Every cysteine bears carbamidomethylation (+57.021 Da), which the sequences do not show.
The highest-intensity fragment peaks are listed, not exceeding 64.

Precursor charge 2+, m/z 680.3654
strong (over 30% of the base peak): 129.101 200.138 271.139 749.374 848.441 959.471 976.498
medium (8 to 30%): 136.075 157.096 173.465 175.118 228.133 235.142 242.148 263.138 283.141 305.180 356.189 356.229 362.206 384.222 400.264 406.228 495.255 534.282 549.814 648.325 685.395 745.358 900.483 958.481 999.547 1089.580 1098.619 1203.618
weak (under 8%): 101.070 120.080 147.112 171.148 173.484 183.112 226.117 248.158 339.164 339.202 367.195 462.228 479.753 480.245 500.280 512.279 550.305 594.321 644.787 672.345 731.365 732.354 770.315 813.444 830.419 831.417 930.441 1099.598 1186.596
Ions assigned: immonium Q = 101.070; a_2 = 129.101; y_1 = 147.112; b_2 = 157.096; int. NL-CO = 200.138; int. NL = 228.133; int. LQ = 242.148; y_2 = 248.158; b_3 = 271.139; y_3 = 305.180; int. NLQ = 356.189; a_4 = 356.229; b_4-NH3 = 367.195; b_4 = 384.222; y_4 = 406.228; y_9-H2O 2+ = 479.753; y_9-NH3 2+ = 480.245; b_5-NH3 = 495.255; b_5 = 512.279; y_5 = 534.282; b_6-NH3 = 594.321; y_6 = 648.325; y_7-H2O = 731.365; y_7 = 749.374; y_8-NH3 = 831.417; y_8 = 848.441; y_9-H2O = 958.481; y_9-NH3 = 959.471; y_9 = 976.498; y_10 = 1089.580; y_11-NH3 = 1186.596; y_11 = 1203.618
ID: GVNLQVTNQTGTK
Assignment confidence: 0.99
Precursor error: +0.6 ppm
Intensity explained: 70%
Backbone bonds with an ion: 11 of 12
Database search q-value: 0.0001

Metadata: Sampled organism(s): Labeo rohita. Experimental condition: material: intestine tissue; treatment: vehicle (PBS injection); time: 48 hours post infection. Digestion of the proteins employed trypsin. Tandem mass spectra were obtained on Orbitrap Fusion by means of HCD fragmentation.